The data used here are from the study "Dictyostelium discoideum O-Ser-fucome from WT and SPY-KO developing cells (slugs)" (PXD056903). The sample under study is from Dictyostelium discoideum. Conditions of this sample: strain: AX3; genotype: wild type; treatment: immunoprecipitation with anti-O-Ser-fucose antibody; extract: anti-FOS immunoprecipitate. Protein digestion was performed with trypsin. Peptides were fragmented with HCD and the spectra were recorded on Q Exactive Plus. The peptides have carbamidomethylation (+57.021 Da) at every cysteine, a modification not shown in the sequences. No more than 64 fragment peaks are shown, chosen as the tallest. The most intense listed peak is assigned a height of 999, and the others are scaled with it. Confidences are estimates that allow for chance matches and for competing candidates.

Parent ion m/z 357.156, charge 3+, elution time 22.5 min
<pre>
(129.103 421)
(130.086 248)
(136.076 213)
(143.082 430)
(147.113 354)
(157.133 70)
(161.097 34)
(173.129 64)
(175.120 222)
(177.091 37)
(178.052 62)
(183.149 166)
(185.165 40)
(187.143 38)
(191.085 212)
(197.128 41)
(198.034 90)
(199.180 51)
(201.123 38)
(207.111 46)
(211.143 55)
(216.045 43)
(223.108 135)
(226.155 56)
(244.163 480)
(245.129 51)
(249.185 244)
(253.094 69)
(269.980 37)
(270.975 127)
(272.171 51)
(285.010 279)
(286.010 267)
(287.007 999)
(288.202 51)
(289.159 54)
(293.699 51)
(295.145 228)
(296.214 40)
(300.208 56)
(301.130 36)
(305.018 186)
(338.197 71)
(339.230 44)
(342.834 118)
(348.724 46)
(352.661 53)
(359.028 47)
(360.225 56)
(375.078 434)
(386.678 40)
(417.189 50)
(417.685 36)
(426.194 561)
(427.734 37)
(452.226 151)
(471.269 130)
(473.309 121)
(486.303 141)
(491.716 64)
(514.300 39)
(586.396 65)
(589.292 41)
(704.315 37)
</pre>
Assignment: SMFDHYNR, very high
Intensity explained: 22%; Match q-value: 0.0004; Species: Dictyostelium discoideum
Fragment ions: {"y(6)^2": 426.194, "y(4)^2": 295.145, "y(1)": 175.120, "immonium Y": 136.076, "a(2)": 191.085, "y(3)": 452.226, "y(7)^2": 491.716, "y(2)": 289.159, "y(5)^2": 352.661, "y(6)-H2O^2": 417.189, "y(4)": 589.292, "y(5)": 704.315, "y(6)-NH3^2": 417.685}